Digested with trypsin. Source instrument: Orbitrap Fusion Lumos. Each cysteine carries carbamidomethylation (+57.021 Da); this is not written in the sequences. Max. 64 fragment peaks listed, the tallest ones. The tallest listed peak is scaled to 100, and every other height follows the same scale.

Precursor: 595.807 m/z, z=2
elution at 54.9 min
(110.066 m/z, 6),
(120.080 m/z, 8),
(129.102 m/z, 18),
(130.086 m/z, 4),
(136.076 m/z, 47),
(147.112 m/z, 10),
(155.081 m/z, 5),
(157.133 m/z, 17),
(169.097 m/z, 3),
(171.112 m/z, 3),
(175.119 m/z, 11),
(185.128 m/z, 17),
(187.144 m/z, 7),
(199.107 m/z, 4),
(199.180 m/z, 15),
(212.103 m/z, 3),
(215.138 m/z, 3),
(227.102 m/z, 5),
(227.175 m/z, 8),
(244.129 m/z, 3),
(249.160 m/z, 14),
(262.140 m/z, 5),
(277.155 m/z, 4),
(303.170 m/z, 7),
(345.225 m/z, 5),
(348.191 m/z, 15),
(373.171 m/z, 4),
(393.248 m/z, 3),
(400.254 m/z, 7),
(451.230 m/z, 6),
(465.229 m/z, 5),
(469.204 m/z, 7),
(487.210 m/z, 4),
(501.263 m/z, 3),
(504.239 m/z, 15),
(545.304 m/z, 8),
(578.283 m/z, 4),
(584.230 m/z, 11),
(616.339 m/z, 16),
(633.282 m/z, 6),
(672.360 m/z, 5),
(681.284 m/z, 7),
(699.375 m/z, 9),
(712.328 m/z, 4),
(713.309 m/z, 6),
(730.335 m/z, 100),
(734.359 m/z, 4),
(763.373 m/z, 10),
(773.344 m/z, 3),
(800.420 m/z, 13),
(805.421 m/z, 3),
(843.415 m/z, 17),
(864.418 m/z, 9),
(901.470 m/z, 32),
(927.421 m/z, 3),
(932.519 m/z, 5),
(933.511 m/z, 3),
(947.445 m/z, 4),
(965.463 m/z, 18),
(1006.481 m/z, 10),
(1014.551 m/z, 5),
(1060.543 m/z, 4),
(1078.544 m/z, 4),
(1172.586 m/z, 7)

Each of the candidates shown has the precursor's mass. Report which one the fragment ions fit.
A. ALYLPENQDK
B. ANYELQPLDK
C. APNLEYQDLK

A

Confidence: firm
Annotated peaks:
m/z 129.102: y1-H2O
m/z 130.086: y1-NH3
m/z 136.076: imm Y
m/z 147.112: y1
m/z 157.133: a2
m/z 185.128: b2
m/z 199.107: internal-PE-CO
m/z 227.102: internal-PE
m/z 244.129: y2-H2O
m/z 249.160: internal-LY-CO
m/z 262.140: y2
m/z 277.155: internal-LY
m/z 348.191: b3
m/z 373.171: y3-NH3
m/z 469.204: internal-PENQ
m/z 487.210: y4-NH3
m/z 504.239: y4
m/z 584.230: internal-PENQD
m/z 633.282: y5
m/z 712.328: y6-H2O
m/z 713.309: y6-NH3
m/z 730.335: y6
m/z 843.415: y7
m/z 1006.481: y8
Likely interfering peptide: ILTTM(+15.99)AAEGLR, charge 2, m/z 596.32; its peaks: y1 175.119, b2 227.175, y3 345.225, y5 545.304, y6 616.339, y7 763.373, y8 864.418, y9 965.463